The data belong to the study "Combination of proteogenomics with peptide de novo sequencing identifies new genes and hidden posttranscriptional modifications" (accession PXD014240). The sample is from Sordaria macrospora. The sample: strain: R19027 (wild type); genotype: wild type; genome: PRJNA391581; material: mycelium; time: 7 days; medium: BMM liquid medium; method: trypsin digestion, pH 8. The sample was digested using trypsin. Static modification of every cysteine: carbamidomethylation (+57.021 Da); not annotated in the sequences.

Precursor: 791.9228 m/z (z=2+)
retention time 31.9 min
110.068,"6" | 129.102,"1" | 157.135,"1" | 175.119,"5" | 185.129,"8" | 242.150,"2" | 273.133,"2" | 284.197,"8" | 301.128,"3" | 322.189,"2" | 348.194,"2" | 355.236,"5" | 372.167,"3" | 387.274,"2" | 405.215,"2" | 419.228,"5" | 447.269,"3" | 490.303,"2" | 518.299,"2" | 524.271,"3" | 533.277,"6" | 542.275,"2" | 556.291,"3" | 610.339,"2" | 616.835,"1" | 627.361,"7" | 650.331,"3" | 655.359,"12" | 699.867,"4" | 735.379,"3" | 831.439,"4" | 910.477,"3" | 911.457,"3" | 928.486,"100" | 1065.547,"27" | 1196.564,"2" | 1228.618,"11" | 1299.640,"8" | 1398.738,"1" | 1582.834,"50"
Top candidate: IAVAYHPSNNELVR
Reliability: 99%
Mods: none
Mass error: +3.0 ppm
Share of listed intensity explained: 92%
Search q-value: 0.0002
From protein: 40S ribosomal protein S8 (SMACR_06264, A0A8S8ZEW7)
Position in protein: 79-92
Protein's organism: Sordaria macrospora
Precursor neutral mass: 1581.831 Da
Ion assignments: 157.135 -> a2; 175.119 -> y1; 185.129 -> b2; 242.150 -> int. AVA; 273.133 -> int. YH-CO; 284.197 -> b3; 301.128 -> int. YH; 355.236 -> b4; 372.167 -> int. AYH; 387.274 -> y3; 405.215 -> int. AVAY; 490.303 -> a5; 518.299 -> b5; 524.271 -> y9-H2O++; 533.277 -> y9++; 627.361 -> a6; 650.331 -> y11++; 655.359 -> b6; 699.867 -> y12++; 735.379 -> y13++; 831.439 -> y7; 910.477 -> y8-H2O; 911.457 -> y8-NH3; 928.486 -> y8; 1065.547 -> y9; 1196.564 -> b11; 1228.618 -> y10; 1299.640 -> y11; 1398.738 -> y12; 1582.834 -> parent